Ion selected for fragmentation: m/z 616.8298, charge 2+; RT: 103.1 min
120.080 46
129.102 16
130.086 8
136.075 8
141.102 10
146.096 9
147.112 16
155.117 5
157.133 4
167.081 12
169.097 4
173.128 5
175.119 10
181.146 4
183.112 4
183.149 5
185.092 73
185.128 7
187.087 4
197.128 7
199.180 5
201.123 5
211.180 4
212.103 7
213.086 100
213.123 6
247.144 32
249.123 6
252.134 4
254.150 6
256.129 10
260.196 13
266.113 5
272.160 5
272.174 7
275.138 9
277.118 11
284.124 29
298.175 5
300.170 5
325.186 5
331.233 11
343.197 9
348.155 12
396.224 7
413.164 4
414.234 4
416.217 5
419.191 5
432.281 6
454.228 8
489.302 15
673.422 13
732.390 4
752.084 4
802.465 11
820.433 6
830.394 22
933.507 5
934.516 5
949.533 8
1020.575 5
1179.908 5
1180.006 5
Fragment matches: y1 +K 147.112 | y2 +L 260.196 | y3 +A 331.233 | y4 +T 432.281 | y5 +G 489.302 | y7 +AL 673.422 | y8 +E 802.465 | y9 +F 949.533 | y10 +A 1020.575 | b2 +(+26)-DA 213.086 | b3 +A 284.124 | y1-H2O 129.102 | y1-NH3 130.086 | b3-H2O 266.113 | a2 185.092 | a3 256.129 | internal AL-CO 157.133 | internal AL 185.128 | internal FE-CO 249.123 | internal LGT-H2O 254.150 | internal LGT 272.160 | internal FE 277.118 | internal ALGT 343.197 | internal AFE 348.155 | internal AAFE 419.191 | imm(F) 120.080
Interpretation: (+26)-DAAFEALGTALK [80%]
Measured neutral mass: 1231.645 Da

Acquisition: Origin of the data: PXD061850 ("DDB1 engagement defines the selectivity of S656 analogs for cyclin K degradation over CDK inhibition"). organism=Homo sapiens. Sample details: strain: OCI-AML5; material: cells. The digest was prepared with trypsin. The instrument was Q Exactive HF, and the fragmentation method was HCD.